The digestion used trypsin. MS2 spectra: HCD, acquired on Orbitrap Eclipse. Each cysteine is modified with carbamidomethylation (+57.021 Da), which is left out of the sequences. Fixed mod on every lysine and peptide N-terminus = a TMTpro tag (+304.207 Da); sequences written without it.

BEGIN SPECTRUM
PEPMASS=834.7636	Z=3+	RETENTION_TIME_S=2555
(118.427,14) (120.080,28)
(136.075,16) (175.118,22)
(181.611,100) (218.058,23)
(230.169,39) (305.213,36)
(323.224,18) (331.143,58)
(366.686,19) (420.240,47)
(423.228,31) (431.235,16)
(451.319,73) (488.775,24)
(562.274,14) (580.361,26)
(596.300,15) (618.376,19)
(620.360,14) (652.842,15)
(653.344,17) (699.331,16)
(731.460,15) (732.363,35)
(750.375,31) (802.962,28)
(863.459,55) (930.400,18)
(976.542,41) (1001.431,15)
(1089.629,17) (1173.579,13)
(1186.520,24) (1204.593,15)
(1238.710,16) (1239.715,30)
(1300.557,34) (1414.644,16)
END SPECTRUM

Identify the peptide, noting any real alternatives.
CSPTLLLLNGQAACHMAQGR
Est. probability: 0.99

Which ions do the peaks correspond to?
175.118 -> y1; 305.213 -> whole tag; 331.143 -> MAQ internal; 431.235 -> y4; 562.274 -> y5; 699.331 -> y6; 732.363 -> b4-18; 750.375 -> b4; 863.459 -> b5; 930.400 -> y8; 976.542 -> b6; 1001.431 -> y9; 1089.629 -> b7; 1186.520 -> y11; 1300.557 -> y12